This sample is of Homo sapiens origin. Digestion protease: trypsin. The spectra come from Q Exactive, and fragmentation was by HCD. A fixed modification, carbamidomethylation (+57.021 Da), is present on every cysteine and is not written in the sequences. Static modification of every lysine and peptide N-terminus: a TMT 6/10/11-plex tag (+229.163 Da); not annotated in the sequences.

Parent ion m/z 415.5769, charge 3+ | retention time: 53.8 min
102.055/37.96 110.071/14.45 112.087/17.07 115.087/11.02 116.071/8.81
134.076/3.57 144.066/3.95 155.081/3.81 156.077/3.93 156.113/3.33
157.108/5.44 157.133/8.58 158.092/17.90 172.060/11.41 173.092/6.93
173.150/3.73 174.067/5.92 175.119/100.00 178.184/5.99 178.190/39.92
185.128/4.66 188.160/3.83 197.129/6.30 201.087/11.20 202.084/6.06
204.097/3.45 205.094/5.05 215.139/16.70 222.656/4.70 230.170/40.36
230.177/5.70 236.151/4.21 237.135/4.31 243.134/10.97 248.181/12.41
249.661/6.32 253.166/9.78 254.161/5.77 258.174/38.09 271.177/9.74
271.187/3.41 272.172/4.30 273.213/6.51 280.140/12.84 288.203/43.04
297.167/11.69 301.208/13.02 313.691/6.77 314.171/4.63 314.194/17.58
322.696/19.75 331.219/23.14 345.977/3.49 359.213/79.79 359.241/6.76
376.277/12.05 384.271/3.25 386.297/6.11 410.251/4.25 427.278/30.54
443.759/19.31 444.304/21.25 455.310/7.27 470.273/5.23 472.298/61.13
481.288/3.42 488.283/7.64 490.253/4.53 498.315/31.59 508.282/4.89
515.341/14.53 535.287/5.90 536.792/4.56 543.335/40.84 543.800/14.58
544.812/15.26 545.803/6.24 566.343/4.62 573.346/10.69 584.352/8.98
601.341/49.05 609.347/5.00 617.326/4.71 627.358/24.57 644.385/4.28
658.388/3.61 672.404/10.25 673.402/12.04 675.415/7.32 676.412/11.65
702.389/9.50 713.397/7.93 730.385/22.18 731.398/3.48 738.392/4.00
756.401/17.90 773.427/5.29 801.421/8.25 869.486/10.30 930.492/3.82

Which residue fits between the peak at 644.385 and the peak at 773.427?
Observed difference: 129.042. Matching residue: glutamate (E). Residue mass: 129.043.

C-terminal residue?
R = arginine.

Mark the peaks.
175.12 y1
331.22 y2
444.30 y3
222.66 y3++
515.34 y4
258.17 y4++
644.39 y5
322.70 y5++
773.43 y6
443.76 y7++
359.21 b1
472.30 b2
601.34 b3
730.39 b4
801.42 b5
157.11 y1-H2O
158.09 y1-NH3
314.19 y2-NH3
427.28 y3-NH3
498.32 y4-NH3
249.66 y4-NH3++
627.36 y5-NH3
313.69 y5-H2O++
756.40 y6-NH3
869.49 y7-NH3
573.35 a3
702.39 a4
157.13 int AL-CO
173.09 int EA-CO
185.13 int AL
201.09 int EA
215.14 int LE-CO
243.13 int LE
314.17 int EAL
470.27 int EALR
102.06 Imm-E
112.09 Imm-R-NH3
230.17 whole tag

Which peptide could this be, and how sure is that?
  ELEEALRR (0.95)

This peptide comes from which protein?
Synemin (SYNM, O15061), residues 208 to 215; number of other genes with the same peptide: 2.